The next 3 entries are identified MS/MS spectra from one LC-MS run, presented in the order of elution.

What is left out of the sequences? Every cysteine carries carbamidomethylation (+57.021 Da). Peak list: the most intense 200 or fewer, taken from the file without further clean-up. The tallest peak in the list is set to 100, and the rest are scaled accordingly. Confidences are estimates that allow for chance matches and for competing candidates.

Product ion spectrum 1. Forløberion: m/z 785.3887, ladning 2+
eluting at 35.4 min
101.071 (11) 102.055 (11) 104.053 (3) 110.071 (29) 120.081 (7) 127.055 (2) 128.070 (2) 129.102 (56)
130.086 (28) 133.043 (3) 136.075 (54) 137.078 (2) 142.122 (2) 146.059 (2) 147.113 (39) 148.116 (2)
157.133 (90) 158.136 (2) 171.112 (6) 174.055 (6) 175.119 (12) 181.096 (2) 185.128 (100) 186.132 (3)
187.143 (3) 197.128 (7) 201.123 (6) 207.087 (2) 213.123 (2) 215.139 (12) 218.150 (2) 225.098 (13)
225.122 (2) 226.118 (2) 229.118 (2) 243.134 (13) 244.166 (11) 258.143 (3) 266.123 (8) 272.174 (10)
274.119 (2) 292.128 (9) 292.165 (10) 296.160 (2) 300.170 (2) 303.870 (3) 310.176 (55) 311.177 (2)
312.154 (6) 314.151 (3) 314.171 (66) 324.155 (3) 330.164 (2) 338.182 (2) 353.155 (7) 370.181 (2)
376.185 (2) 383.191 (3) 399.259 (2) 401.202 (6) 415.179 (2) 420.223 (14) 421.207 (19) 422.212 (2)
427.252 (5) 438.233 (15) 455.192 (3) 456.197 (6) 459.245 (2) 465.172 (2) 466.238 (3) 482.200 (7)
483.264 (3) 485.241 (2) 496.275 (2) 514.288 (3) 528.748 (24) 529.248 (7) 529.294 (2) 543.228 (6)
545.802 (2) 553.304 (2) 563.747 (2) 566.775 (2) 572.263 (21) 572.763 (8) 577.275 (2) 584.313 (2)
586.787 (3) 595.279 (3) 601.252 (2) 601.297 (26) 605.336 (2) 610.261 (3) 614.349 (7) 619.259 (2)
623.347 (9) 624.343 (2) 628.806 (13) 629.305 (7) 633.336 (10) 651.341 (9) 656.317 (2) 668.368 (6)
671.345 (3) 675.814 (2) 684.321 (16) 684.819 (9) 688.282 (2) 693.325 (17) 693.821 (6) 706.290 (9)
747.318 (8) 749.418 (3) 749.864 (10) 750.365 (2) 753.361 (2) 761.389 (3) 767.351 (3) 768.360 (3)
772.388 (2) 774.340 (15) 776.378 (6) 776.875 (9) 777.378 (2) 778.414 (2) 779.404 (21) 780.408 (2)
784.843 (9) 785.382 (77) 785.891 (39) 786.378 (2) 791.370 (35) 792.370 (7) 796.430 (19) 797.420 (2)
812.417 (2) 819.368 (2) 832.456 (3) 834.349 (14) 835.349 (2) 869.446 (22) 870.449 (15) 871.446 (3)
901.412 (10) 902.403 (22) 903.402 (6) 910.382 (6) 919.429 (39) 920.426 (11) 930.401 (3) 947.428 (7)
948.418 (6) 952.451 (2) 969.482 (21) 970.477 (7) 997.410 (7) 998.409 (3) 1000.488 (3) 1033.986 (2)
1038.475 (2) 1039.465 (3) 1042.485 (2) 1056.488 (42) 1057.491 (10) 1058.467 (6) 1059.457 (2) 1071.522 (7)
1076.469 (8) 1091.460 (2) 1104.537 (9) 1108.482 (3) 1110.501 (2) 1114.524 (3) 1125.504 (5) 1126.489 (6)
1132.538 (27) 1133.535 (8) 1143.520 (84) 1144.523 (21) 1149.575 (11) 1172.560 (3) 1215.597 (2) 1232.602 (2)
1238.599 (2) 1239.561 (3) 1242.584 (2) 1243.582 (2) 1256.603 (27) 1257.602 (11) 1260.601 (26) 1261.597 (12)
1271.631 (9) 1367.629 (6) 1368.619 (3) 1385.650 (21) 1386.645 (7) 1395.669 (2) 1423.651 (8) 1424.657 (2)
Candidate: ALEISHQW(kyn)YQYK - probable, 90%
Explained intensity: 77%
Taxon: Homo sapiens
Residues the ladder does not order: none
Fragment annotation: 101.071: Imm-Q, 102.055: Imm-E, 110.071: Imm-H, 129.102: y1-H2O, 130.086: y1-NH3, 136.075: Imm-Y, 137.078: Imm-Y M+1, 147.113: y1, 148.116: y1 M+1, 157.133: a2, 158.136: a2 M+1, 185.128: b2, 186.132: b2 M+1, 201.123: internal IS, 207.087: internal SH-H2O, 215.139: internal LE-CO, 225.098: internal SH, 225.122: internal LE-H2O, 243.134: internal LE, 266.123: internal HQ, 292.128: internal YQ, 292.165: y2-H2O, 296.160: b3-H2O, 310.176: y2, 311.177: y2 M+1, 312.154: internal EIS-H2O, 314.171: b3, 330.164: internal EIS, 338.182: internal ISH, 353.155: internal SHQ, 399.259: a4, 420.223: y3-H2O, 421.207: y3-NH3, 422.212: y3-NH3 M+1, 427.252: b4, 438.233: y3, 455.192: internal YQY, 456.197: internal HQW(kyn), 466.238: internal ISHQ, 482.200: internal QW(kyn)Y, 485.241: b8++, 496.275: b5-H2O, 514.288: b5, 528.748: y7++, 529.248: y7++ M+1, 543.228: internal SHQW(kyn), 563.747: y8-NH3++, 566.775: b9++, 572.263: y8++, 572.763: y8++ M+1, 601.297: y4, 610.261: internal QW(kyn)YQ, 619.259: internal HQW(kyn)Y, 623.347: a6, 628.806: y9++, 629.305: y9++ M+1, 633.336: b6-H2O, 651.341: b6, 684.321: y10-H2O++, 684.819: y10-H2O++ M+1, 693.325: y10++, 693.821: y10++ M+1, 749.864: y11++, 750.365: y11++ M+1, 761.389: b7-H2O, 774.340: y5-NH3, 776.378: precursor-H2O++, 776.875: precursor-NH3++, 777.378: precursor-NH3++ M+1, 779.404: b7, 780.408: b7 M+1, 785.382: precursor++, 791.370: y5, 792.370: y5 M+1, 902.403: y6-NH3, 903.402: y6-NH3 M+1, 919.429: y6, 920.426: y6 M+1, 952.451: b8-NH3, 969.482: b8, 970.477: b8 M+1, 1039.465: y7-NH3, 1056.488: y7, 1057.491: y7 M+1, 1114.524: b9-H2O, 1125.504: y8-H2O, 1126.489: y8-NH3, 1132.538: b9, 1133.535: b9 M+1, 1143.520: y8, 1144.523: y8 M+1, 1232.602: a10, 1238.599: y9-H2O, 1242.584: b10-H2O, 1243.582: b10-NH3, 1256.603: y9, 1257.602: y9 M+1, 1260.601: b10, 1261.597: b10 M+1, 1367.629: y10-H2O, 1385.650: y10, 1386.645: y10 M+1, 1395.669: a11, 1423.651: b11, 1424.657: b11 M+1

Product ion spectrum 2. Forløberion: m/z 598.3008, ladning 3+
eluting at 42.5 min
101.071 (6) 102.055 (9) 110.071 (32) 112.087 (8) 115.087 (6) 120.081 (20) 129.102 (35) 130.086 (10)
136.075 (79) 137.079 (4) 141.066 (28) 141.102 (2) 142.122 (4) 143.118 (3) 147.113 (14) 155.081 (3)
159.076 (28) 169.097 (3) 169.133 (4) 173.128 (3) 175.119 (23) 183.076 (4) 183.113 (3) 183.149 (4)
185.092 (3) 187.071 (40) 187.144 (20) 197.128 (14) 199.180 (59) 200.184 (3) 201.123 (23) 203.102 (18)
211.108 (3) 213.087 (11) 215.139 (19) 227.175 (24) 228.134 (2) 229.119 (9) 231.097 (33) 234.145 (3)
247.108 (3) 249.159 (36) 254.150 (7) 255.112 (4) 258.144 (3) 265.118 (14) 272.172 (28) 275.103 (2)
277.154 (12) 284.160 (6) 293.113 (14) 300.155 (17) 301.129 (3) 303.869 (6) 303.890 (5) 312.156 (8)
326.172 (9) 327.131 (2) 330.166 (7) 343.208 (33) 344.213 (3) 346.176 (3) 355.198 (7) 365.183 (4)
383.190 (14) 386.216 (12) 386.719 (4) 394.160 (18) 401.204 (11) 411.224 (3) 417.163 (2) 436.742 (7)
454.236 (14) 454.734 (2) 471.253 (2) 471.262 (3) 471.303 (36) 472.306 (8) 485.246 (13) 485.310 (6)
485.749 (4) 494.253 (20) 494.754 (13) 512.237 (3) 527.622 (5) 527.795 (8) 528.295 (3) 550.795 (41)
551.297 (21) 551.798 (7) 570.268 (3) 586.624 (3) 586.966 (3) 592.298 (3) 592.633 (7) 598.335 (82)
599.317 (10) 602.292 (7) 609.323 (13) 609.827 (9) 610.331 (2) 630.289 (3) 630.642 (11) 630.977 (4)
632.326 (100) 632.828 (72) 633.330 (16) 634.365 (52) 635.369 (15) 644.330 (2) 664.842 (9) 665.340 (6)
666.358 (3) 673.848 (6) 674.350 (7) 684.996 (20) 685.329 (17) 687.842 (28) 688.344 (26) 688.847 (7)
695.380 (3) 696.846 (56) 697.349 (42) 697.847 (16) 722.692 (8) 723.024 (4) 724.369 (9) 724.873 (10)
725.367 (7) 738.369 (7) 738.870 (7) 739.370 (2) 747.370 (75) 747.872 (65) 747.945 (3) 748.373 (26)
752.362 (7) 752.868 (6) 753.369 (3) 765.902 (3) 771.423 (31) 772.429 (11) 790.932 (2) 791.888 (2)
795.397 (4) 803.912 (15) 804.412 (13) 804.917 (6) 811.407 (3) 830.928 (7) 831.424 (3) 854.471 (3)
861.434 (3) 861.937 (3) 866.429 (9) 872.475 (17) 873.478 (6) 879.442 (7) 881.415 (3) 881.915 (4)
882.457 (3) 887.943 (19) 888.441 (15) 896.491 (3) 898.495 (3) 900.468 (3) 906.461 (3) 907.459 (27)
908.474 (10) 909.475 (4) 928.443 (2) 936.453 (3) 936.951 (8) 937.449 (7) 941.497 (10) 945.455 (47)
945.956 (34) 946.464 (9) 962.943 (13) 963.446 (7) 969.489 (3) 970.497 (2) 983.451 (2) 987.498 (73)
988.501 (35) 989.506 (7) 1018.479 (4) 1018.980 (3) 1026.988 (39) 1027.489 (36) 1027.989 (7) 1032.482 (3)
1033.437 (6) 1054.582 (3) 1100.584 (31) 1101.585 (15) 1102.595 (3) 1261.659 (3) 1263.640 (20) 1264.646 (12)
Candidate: ADLTEYLS(fo)THYKAPR - probable, 90%
Explained intensity: 63%
Taxon: Homo sapiens
Residues the ladder does not order: none
Fragment annotation: 102.055: Imm-E, 110.071: Imm-H, 112.087: Imm-R-NH3, 136.075: Imm-Y, 137.079: Imm-Y M+1, 141.102: internal AP-CO, 159.076: a2, 169.097: internal AP, 175.119: y1, 187.071: b2, 187.144: internal LT-CO, 197.128: internal LT-H2O, 201.123: internal DL-CO, 203.102: internal TE-CO, 213.087: internal TE-H2O, 215.139: internal LT, 229.119: internal DL, 231.097: internal TE, 249.159: internal YL-CO, 265.118: internal EY-CO, 272.172: y2, 275.103: internal EY-H2O, 277.154: internal YL, 293.113: internal EY, 300.155: b3, 301.129: internal HY, 312.156: internal DLT-H2O, 330.166: internal DLT, 343.208: y3, 344.213: y3 M+1, 383.190: b4-H2O, 386.216: y6++, 386.719: y6++ M+1, 394.160: internal TEY, 401.204: b4, 436.742: y7++, 471.303: y4, 472.306: y4 M+1, 485.246: y8-H2O++, 485.749: y8-H2O++ M+1, 494.253: y8++, 494.754: y8++ M+1, 512.237: b5-H2O, 550.795: y9++, 551.297: y9++ M+1, 551.798: y9++ M+2, 592.298: precursor-H2O+++, 632.326: y10++, 632.828: y10++ M+1, 633.330: y10++ M+2, 634.365: y5, 635.369: y5 M+1, 687.842: y11-H2O++, 688.344: y11-H2O++ M+1, 688.847: y11-H2O++ M+2, 696.846: y11++, 697.349: y11++ M+1, 697.847: y11++ M+2, 738.369: y12-H2O++, 738.870: y12-H2O++ M+1, 739.370: y12-H2O++ M+2, 747.370: y12++, 747.872: y12++ M+1, 748.373: y12++ M+2, 752.362: b13-H2O++, 752.868: b13-H2O++ M+1, 753.369: b13-H2O++ M+2, 771.423: y6, 772.429: y6 M+1, 795.397: y13-NH3++, 803.912: y13++, 804.412: y13++ M+1, 804.917: y13++ M+2, 861.434: y14++, 861.937: y14++ M+1, 872.475: y7, 873.478: y7 M+1, 969.489: y8-H2O, 970.497: y8-H2O M+1, 987.498: y8, 988.501: y8 M+1, 989.506: y8 M+2, 1100.584: y9, 1101.585: y9 M+1, 1102.595: y9 M+2, 1263.640: y10, 1264.646: y10 M+1

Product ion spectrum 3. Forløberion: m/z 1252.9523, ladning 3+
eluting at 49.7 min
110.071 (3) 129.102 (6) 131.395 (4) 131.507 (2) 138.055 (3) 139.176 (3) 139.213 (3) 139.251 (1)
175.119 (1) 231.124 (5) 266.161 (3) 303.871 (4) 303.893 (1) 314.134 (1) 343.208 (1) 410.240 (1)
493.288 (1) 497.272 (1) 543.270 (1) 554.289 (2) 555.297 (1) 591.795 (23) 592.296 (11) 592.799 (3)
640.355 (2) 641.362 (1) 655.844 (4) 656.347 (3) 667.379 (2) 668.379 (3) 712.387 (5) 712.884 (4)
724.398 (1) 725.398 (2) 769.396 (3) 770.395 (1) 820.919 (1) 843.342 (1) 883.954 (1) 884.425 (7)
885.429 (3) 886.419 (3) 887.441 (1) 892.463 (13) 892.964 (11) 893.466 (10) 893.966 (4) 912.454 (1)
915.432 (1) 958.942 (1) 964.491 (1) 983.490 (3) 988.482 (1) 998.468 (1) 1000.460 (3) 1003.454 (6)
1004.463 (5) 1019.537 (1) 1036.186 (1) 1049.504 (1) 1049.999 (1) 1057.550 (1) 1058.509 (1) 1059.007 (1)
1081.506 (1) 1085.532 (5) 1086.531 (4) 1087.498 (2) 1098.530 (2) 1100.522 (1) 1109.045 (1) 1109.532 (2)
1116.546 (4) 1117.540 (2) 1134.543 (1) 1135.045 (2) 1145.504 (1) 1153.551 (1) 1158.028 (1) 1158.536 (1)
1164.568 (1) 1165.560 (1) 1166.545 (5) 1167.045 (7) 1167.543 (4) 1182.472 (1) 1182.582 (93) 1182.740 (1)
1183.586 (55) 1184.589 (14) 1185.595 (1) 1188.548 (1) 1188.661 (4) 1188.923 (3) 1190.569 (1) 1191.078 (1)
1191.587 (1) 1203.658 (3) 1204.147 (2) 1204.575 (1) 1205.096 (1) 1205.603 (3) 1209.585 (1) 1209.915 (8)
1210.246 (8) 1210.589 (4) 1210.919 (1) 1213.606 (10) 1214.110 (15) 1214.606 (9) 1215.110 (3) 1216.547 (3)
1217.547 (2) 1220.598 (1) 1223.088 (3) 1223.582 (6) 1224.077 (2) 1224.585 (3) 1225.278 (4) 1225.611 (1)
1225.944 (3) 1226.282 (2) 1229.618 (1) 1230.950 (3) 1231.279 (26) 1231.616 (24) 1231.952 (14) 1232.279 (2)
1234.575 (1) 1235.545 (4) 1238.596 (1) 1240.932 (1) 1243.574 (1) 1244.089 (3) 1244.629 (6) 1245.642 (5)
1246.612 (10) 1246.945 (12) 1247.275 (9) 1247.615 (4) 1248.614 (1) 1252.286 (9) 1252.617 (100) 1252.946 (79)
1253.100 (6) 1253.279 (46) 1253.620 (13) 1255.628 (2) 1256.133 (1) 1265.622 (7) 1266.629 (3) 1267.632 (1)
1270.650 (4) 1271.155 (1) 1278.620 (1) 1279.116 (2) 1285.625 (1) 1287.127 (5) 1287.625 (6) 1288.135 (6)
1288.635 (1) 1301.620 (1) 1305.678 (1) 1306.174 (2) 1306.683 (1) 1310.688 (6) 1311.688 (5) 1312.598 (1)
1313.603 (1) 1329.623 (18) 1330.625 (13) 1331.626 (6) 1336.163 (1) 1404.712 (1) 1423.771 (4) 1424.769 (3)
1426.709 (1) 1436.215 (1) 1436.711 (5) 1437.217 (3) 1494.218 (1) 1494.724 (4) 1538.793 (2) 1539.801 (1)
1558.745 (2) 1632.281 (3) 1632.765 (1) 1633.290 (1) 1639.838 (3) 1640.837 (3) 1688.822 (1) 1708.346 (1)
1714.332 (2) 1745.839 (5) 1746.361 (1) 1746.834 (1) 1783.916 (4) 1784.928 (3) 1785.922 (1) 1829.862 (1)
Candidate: KHNLFEDNM(ox)ALPSESVSSLTDLKPPTGSNQASPAR at M+2 - probable, 90%
Explained intensity: 76%
Taxon: Homo sapiens
Residues the ladder does not order: N3-L4, P12-L19, G27-S32, P33-A34
Fragment annotation: 110.071: Imm-H, 175.119: y1, 266.161: b2, 314.134: internal PSE, 343.208: y3, 493.288: b4, 543.270: y11++, 591.795: y12++, 592.296: y12++ M+1, 592.799: y12++ M+2, 640.355: b5, 641.362: b5 M+1, 655.844: y13++, 656.347: y13++ M+1, 712.387: y14++, 712.884: y14++ M+1, 769.396: b6, 770.395: b6 M+1, 884.425: b7, 885.429: b7 M+1, 887.441: y9, 988.482: y10, 998.468: b8, 1049.504: b19-H2O++, 1049.999: b19-H2O++ M+1, 1058.509: b19++, 1059.007: b19++ M+1, 1081.506: b9-CH4SO, 1085.532: y11, 1086.531: y11 M+1, 1100.522: b20-NH3++, 1145.504: b9, 1158.028: b21-NH3++, 1158.536: b21-NH3++ M+1, 1164.568: y12-H2O, 1165.560: y12-NH3, 1166.545: b21++, 1167.045: b21++ M+1, 1167.543: b21++ M+2, 1182.582: y12, 1183.586: y12 M+1, 1184.589: y12 M+2, 1185.595: y12 M+3, 1188.548: a10, 1205.096: y24-NH3++, 1205.603: y24-NH3++ M+1, 1209.585: y34+++, 1209.915: y34+++ M+1, 1210.246: y34+++ M+2, 1210.589: y34+++ M+3, 1213.606: y24++, 1214.110: y24++ M+1, 1214.606: y24++ M+2, 1215.110: y24++ M+3, 1216.547: b10, 1217.547: b10 M+1, 1223.088: b22++, 1223.582: b22++ M+1, 1224.077: b22++ M+2, 1224.585: b22++ M+3, 1230.950: precursor-CH4SO+++, 1231.279: precursor-CH4SO+++ M+1, 1231.616: precursor-CH4SO+++ M+2, 1231.952: precursor-CH4SO+++ M+3, 1246.612: precursor-NH3+++, 1246.945: precursor-NH3+++ M+1, 1247.275: precursor-NH3+++ M+2, 1247.615: precursor-NH3+++ M+3, 1252.286: precursor+++, 1252.617: precursor+++ M+1, 1252.946: precursor+++ M+2, 1253.279: precursor+++ M+3, 1265.622: b11-CH4SO, 1266.629: b11-CH4SO M+1, 1267.632: b11-CH4SO M+2, 1278.620: b23-NH3++, 1279.116: b23-NH3++ M+1, 1287.127: b23++, 1287.625: b23++ M+1, 1288.135: b23++ M+2, 1288.635: b23++ M+3, 1305.678: y26++, 1306.174: y26++ M+1, 1306.683: y26++ M+2, 1310.688: y13, 1311.688: y13 M+1, 1312.598: b11-NH3, 1313.603: b11-NH3 M+1, 1329.623: b11, 1330.625: b11 M+1, 1331.626: b11 M+2, 1423.771: y14, 1424.769: y14 M+1, 1436.215: y28++, 1436.711: y28++ M+1, 1437.217: y28++ M+2, 1538.793: y15, 1539.801: y15 M+1, 1639.838: y16, 1640.837: y16 M+1

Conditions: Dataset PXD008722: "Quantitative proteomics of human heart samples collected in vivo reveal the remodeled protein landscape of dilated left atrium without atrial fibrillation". The origin of the sample is Homo sapiens. Experimental condition: material: right atrium biopsy; clinical group: mitral valve regurgitation; fraction: 4. Digest: trypsin. Fragment spectra were generated by HCD and measured on Q Exactive.